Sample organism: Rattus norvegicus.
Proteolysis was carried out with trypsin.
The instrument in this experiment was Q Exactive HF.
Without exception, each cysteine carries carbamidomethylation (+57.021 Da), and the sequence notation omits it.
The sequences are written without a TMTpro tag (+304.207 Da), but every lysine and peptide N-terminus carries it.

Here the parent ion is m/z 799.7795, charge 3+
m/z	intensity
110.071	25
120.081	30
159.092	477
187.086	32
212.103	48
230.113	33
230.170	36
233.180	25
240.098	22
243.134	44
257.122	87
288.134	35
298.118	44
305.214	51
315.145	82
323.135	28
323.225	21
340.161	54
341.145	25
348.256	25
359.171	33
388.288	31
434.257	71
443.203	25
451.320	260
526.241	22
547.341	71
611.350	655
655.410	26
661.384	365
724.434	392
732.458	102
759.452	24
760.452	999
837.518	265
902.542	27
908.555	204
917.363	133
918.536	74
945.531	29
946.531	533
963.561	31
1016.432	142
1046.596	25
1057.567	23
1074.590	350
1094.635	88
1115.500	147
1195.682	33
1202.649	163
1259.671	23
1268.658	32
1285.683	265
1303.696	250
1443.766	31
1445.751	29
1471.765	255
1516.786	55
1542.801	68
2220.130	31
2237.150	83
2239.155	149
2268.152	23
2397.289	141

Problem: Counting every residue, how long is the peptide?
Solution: 14 amino acid residues.

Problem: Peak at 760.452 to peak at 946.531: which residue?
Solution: For a gap of 186.079, the match is tryptophan (W), with residue mass 186.079.

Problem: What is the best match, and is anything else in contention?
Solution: EINVWQQTWALLCK (very strong)

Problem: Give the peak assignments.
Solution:
159.092: immonium W
212.103: int QT-H2O
230.113: int QT
257.122: int QQ
288.134: int TW
305.214: tag ion
315.145: int WQ
359.171: int TWA
434.257: b1
443.203: int WQQ
451.320: y1
547.341: b2
611.350: y2
661.384: b3
724.434: y3
732.458: a4
760.452: b4
837.518: y4
908.555: y5
918.536: a5
946.531: b5
1046.596: a6
1057.567: b6-NH3
1074.590: b6
1094.635: y6
1195.682: y7
1202.649: b7
1285.683: b8-H2O
1303.696: b8
1471.765: b9-H2O
1542.801: b10-H2O